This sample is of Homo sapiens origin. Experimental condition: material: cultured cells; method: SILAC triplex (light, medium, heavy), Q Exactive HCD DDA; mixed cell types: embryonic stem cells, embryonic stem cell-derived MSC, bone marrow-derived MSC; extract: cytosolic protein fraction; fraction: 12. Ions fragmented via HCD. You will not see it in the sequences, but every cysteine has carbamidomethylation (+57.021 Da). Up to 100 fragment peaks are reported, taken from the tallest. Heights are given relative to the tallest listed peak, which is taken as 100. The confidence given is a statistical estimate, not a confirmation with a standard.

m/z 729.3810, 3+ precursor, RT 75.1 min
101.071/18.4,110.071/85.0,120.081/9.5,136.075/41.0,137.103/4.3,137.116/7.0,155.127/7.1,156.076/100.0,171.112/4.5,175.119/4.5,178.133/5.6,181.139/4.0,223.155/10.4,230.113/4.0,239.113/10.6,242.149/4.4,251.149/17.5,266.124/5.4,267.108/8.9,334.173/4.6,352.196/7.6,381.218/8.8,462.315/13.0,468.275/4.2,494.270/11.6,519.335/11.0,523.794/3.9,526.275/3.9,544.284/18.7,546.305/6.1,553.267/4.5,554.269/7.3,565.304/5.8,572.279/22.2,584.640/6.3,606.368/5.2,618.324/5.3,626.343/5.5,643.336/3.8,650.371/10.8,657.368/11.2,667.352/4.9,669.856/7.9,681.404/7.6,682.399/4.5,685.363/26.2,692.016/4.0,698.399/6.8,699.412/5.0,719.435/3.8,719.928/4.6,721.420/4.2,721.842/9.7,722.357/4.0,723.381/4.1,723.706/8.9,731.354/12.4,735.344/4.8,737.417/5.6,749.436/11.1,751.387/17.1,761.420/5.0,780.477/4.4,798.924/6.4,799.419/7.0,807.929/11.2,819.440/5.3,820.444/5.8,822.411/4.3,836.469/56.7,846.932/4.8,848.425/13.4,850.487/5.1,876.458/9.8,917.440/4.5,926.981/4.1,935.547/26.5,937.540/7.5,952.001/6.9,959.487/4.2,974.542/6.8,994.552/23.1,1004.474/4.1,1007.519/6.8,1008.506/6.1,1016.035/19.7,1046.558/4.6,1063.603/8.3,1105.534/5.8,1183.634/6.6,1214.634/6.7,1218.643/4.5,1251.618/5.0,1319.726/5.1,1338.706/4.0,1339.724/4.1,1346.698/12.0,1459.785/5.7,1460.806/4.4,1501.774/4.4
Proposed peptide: LGYTHLYSSTQVSVRPLQH
How sure: 0.99
Other candidates: none
Mods: none; Formula: C98H152N28O29; Theoretical neutral mass: 2185.1280 Da; Cleavages seen: 15 of 18; Protein match: Dolichyl-diphosphooligosaccharide--protein glycosyltransferase 48 kDa subunit (DDOST, P39656); Residues: 397-415
Peaks accounted for:
m/z 156.08: y1
m/z 110.07: immonium H
m/z 836.47: y7
m/z 136.08: immonium Y
m/z 685.36: b6
m/z 572.28: b5
m/z 1016.04: b18++
m/z 544.28: a5
m/z 101.07: immonium Q
m/z 251.15: HL internal
m/z 751.39: y13++
m/z 848.43: b7
m/z 494.27: y4
m/z 807.93: y14++
m/z 657.37: a6
m/z 749.44: y6
m/z 650.37: y5
m/z 239.11: TH internal
m/z 223.16: HL-CO internal
m/z 876.46: y15++
m/z 267.11: y2-NH3
m/z 723.71: p-NH3+++
m/z 1063.60: y9
m/z 669.86: y12++
m/z 352.20: THL internal
m/z 554.27: b5-H2O
m/z 799.42: y14-NH3++
m/z 952.00: b17++
m/z 1007.52: b18-NH3++
m/z 798.92: y14-H2O++
m/z 1008.51: y17++
m/z 1105.53: b10-H2O
m/z 626.34: y11++
m/z 266.12: y2-H2O
m/z 819.44: y7-NH3
m/z 618.32: y16+++
m/z 667.35: b6-H2O
m/z 846.93: b15++
m/z 334.17: b3
m/z 171.11: b2
m/z 917.44: b8-H2O
m/z 553.27: b10-H2O++
m/z 242.15: LQ internal
m/z 1501.77: y13
m/z 468.28: y8++
m/z 723.38: p-H2O+++
m/z 926.98: y16++
m/z 1004.47: b9-H2O
m/z 1338.71: y12
m/z 230.11: TQ internal